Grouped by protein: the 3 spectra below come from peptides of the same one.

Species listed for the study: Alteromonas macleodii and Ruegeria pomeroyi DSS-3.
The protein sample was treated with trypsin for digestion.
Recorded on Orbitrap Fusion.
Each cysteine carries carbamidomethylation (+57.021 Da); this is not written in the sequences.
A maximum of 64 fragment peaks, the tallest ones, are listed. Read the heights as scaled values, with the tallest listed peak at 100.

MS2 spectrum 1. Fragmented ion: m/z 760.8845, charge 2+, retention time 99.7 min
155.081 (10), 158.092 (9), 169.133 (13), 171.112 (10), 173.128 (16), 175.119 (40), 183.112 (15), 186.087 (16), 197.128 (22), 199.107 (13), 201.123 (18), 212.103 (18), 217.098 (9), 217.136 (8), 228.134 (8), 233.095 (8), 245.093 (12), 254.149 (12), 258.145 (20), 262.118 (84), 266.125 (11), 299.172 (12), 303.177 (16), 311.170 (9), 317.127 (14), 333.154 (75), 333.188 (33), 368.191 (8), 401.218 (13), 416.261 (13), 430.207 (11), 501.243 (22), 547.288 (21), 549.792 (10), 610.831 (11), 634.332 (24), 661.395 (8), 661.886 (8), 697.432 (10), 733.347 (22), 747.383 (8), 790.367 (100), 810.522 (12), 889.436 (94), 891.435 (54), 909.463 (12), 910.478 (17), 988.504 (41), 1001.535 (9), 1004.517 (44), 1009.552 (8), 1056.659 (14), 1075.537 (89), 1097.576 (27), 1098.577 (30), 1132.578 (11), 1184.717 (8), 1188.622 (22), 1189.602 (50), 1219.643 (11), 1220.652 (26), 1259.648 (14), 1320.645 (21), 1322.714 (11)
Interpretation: FNALSVVGGEVDASR
Confidence in the match: 99%
Assignments: 158.09 -> y1-NH3, 175.12 -> y1, 186.09 -> NA internal, 245.09 -> b2-NH3, 262.12 -> b2, 299.17 -> NAL internal, 333.15 -> b3, 333.19 -> y3, 430.21 -> y4-H2O, 547.29 -> y5, 733.35 -> y7, 790.37 -> y8, 889.44 -> y9, 988.50 -> y10, 1075.54 -> y11, 1188.62 -> y12
Likely co-fragmented peptide: VTMGQLEQSMIQR (2+, m/z 760.88): 201.12 -> b2, 303.18 -> y2, 416.26 -> y3, 634.33 -> y5, 891.44 -> y7, 1004.52 -> y8, 1132.58 -> y9, 1189.60 -> y10, 1320.65 -> y11

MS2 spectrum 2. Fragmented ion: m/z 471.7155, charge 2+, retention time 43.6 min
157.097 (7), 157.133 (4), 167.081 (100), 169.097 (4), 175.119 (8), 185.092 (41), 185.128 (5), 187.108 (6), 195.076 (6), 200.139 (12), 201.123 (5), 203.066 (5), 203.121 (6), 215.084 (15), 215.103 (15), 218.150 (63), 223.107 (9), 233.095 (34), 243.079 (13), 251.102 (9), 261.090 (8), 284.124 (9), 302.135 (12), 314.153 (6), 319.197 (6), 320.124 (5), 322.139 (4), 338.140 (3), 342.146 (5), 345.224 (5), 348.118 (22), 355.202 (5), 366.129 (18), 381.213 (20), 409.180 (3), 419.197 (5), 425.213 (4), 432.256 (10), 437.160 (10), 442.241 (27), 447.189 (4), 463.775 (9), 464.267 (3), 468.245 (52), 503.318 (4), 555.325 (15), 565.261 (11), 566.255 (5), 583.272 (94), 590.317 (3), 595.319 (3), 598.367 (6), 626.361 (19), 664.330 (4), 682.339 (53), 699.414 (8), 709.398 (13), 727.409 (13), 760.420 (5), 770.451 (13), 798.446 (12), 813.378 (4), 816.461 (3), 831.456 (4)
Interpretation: EMVDSYAK
Confidence in the match: 99%
Assignments: 187.11 -> VD-CO internal, 200.14 -> y2-H2O, 201.12 -> y2-NH3, 203.07 -> DS internal, 215.10 -> VD internal, 218.15 -> y2, 223.11 -> SY-CO internal, 233.10 -> a2, 243.08 -> b2-H2O, 251.10 -> SY internal, 261.09 -> b2, 284.12 -> VDS-H2O internal, 302.14 -> VDS internal, 322.14 -> SYA internal, 342.15 -> b3-H2O, 348.12 -> DSY-H2O internal, 366.13 -> DSY internal, 381.21 -> y3, 468.25 -> y4, 565.26 -> y5-H2O, 583.27 -> y5, 664.33 -> y6-H2O, 682.34 -> y6, 813.38 -> y7

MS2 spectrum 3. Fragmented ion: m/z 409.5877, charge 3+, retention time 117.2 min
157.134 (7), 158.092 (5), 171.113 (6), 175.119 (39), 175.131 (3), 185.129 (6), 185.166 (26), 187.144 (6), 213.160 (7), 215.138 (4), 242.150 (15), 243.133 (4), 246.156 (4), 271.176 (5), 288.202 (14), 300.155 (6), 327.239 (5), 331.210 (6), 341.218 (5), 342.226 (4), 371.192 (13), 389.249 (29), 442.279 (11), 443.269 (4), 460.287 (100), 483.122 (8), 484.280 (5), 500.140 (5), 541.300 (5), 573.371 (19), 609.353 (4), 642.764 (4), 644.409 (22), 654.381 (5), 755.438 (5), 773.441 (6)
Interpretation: VLAGLEALATLR
Confidence in the match: 99%
Assignments: 157.13 -> LA-CO internal, 158.09 -> y1-NH3, 171.11 -> GL internal, 175.12 -> y1, 185.13 -> LA internal, 185.17 -> a2, 187.14 -> TL-CO internal, 213.16 -> b2, 215.14 -> TL internal, 242.15 -> LAG internal, 243.13 -> LE internal, 271.18 -> y2-NH3, 288.20 -> y2, 300.16 -> GLE internal, 341.22 -> b4, 371.19 -> AGLE internal, 389.25 -> y3, 442.28 -> y4-H2O, 460.29 -> y4, 573.37 -> y5, 644.41 -> y6, 654.38 -> b7, 755.44 -> y7-H2O

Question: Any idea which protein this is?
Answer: OmpA domain protein (SPO3631, Q5LMD3, Ruegeria pomeroyi).

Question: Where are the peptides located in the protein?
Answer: FNALSVVGGEVDASR (73-87), EMVDSYAK (378-385), VLAGLEALATLR (411-422).

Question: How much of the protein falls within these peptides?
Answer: 35 of 637 residues; coverage 5%.